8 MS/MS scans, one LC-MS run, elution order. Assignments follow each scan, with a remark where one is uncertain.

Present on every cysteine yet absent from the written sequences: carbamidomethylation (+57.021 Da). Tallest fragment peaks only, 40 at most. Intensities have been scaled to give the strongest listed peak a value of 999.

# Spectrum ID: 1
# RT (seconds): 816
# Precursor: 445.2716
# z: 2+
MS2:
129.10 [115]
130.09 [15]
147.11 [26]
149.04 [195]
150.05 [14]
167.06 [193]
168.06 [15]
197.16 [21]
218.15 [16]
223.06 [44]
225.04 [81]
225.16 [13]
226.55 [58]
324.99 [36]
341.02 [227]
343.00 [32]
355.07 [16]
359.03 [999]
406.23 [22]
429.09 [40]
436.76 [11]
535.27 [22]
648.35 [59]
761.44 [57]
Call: KLIESTAK
Assignment confidence: 90%
Could also be: n/a
Marked peaks: 129.10 y1-H2O+; 648.35 y6+; 761.44 y7+; 147.11 y1+; 406.23 y4+; 535.27 y5+; 218.15 y2+; 130.09 y1-NH3+; 225.16 b2-NH3+; 436.76 precursor-NH3++

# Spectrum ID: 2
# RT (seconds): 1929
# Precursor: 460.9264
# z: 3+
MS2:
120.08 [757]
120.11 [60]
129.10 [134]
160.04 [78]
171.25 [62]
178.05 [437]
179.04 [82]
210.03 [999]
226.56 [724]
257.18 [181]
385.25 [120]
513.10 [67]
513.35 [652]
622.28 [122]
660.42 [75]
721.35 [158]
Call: DGGKTYVFPIRK
Assignment confidence: 90%
Could also be: n/a
Marked peaks: 120.08 immonium F; 513.35 y4+; 257.18 y4++; 721.35 b7+; 129.10 y1-H2O+; 622.28 b6+; 660.42 y5+

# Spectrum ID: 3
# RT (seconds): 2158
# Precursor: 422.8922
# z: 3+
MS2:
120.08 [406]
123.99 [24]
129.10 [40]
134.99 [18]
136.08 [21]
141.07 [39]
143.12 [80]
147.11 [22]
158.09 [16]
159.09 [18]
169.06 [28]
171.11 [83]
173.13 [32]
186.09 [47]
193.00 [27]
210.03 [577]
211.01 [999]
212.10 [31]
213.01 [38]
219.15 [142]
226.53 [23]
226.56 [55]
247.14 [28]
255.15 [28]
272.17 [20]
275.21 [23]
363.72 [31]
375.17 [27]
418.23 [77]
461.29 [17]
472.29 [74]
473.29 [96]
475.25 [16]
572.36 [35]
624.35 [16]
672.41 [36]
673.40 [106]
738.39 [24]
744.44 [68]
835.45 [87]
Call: FVANPNYWKK
Assignment confidence: 99%
Could also be: n/a
Marked peaks: 120.08 immonium F; 219.15 a2+; 835.45 y6+; 418.23 y6++; 129.10 y1-H2O+; 247.14 b2+; 375.17 internal PNY; 738.39 y5+; 275.21 y2+; 147.11 y1+; 136.08 immonium Y; 159.09 immonium W; 461.29 y3+; 475.25 y7++; 624.35 y4+

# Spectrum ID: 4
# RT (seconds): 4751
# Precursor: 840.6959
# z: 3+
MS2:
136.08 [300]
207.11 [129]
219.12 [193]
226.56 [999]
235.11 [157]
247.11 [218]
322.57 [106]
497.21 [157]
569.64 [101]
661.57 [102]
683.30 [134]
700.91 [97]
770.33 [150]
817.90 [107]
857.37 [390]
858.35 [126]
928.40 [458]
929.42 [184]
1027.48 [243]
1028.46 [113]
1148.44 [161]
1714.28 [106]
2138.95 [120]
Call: YAFDYAMDNGVVM(ox)VASSGNDYSK
Assignment confidence: 75%
Could also be: YAFDYAM(ox)DNGVVMVASSGNDYSK (prob. 10%)
Same sequence; the site is what is uncertain.
Marked peaks under the best match: 928.40 y9+; 857.37 y8+; 136.08 immonium Y; 1027.48 y10+; 247.11 internal VM(ox); 219.12 internal VM(ox)-CO; 1148.44 b10+; 497.21 b4+; 235.11 b2+; 770.33 y7+; 683.30 y6+; 207.11 a2+

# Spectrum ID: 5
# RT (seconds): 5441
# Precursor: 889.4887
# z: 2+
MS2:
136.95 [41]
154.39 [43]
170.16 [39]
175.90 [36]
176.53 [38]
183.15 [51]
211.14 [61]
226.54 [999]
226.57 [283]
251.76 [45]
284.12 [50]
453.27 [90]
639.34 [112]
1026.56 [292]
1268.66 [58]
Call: ADPLLEIPLQQIDNAK
Assignment confidence: 90%
Could also be: n/a
Marked peaks: 1026.56 y9+; 639.34 b6+; 453.27 internal PLLE; 1268.66 y11+; 284.12 b3+

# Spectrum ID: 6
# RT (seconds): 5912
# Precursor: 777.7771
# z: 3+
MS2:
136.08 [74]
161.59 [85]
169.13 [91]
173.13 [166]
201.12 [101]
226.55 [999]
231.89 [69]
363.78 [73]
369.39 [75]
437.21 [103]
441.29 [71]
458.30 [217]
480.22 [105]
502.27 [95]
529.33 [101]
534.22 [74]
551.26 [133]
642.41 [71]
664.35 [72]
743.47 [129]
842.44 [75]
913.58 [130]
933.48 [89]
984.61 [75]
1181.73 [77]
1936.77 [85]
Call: TVYGVTVSGSLSPVAGLTLAPTLK
Assignment confidence: 90%
Could also be: n/a
Marked peaks: 458.30 y4+; 173.13 a2+; 913.58 y9+; 743.47 y7+; 201.12 b2+; 529.33 y5+; 502.27 b5-H2O+; 933.48 b10-H2O+; 984.61 y10+; 136.08 immonium Y; 642.41 y6+

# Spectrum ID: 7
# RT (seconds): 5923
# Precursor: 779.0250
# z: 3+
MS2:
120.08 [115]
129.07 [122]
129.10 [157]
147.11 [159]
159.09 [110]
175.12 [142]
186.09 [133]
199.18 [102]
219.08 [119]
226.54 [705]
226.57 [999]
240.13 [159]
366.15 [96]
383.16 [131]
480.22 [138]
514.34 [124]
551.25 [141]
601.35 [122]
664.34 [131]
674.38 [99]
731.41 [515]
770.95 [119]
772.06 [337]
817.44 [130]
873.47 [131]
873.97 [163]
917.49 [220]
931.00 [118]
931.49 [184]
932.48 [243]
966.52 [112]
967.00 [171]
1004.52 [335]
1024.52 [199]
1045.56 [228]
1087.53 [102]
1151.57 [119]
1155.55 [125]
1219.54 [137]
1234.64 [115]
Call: ETSSSDVIAM(ox)FM(ox)SWGGTLVER
Assignment confidence: 90%
Could also be: n/a
Marked peaks: 731.41 y7+; 1004.52 y9+; 917.49 y8+; 175.12 y1+; 1151.57 y10+; 120.08 immonium F; 159.09 immonium W; 674.38 y6+; 366.15 internal AM(ox)F

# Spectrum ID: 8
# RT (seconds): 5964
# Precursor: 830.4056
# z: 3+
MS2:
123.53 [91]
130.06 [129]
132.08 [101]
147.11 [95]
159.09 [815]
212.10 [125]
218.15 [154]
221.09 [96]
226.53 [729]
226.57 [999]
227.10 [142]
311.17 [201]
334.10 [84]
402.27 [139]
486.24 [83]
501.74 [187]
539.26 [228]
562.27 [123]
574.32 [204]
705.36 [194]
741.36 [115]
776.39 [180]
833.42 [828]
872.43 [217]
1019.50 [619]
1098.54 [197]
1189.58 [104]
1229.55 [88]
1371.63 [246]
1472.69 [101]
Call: YGLPMPNVPEMAAVWGAMGDALAK
Assignment confidence: 99%
Could also be: n/a
Marked peaks: 833.42 y9+; 159.09 immonium W; 1019.50 y10+; 1371.63 b13+; 539.26 internal PMPNV; 872.43 b8+; 574.32 y6+; 311.17 internal PNV; 1098.54 b10+; 705.36 y7+; 501.74 y10-NH3++; 776.39 y8+; 218.15 y2+; 227.10 internal PE; 402.27 y4+; 212.10 internal PN; 562.27 b5+; 221.09 b2+; 147.11 y1+; 1229.55 b11+

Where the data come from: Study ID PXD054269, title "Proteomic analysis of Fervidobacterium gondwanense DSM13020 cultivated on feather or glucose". Taxon: Fervidobacterium gondwanense DSM 13020. The sample: strain: DSM 13020; genome: CP126501. Proteins were subjected to digestion with trypsin. Measured on Orbitrap Exploris 480.